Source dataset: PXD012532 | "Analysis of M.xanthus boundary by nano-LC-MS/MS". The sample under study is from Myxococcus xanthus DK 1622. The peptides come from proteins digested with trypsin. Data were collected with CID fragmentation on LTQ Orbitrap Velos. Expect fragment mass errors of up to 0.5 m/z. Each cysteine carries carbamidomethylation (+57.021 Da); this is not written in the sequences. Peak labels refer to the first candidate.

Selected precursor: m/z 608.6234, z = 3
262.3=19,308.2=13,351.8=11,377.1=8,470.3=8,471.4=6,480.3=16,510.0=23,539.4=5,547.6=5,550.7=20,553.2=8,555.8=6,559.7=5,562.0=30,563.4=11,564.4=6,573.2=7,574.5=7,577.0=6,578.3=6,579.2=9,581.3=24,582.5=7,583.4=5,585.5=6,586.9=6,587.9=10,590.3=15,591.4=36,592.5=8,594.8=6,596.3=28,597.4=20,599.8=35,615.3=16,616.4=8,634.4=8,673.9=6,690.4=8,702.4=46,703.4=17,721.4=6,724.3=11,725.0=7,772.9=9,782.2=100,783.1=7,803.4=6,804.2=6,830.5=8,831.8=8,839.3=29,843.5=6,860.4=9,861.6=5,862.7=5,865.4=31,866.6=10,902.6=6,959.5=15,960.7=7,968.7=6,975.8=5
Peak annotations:
- 615.3: y6+
- 308.2: y6++
- 702.4: y7+ +S
- 351.8: y7++
- 865.4: y8+ +Y
- 673.9: y12++
- 724.3: y13++ +T
- 782.2: y14++ +D
- 262.3: b2+ +FN
- 377.1: b3+ +D
- 634.4: b5+ +TR
- 860.4: b7+ +PE
- 959.5: b8+ +V
- 480.3: b8++
- 562.0: b9++ +Y
- 772.9: y14-H2O++
- 839.3: b15++ or y15++
- 616.4: y6+ 13C
- 703.4: y7+ 13C
- 861.6: b7+ 13C
- 866.6: y8+ 13C
Possible peptides:
- FNDTRPEVYSPDNAAK (very strong)
Mods: none; Calculated mass: 1822.8486 Da; Precursor mass error: -0.1 ppm; Intensity explained: 49%; Cleavages seen: 8 of 15; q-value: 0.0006; From protein: Dienelactone hydrolase family protein (MXAN_6883, Q1CX75); Residues: 195-210; Organism: Myxococcus xanthus; Order not shown by the fragments: F1-N2, P6-E7, P11-K16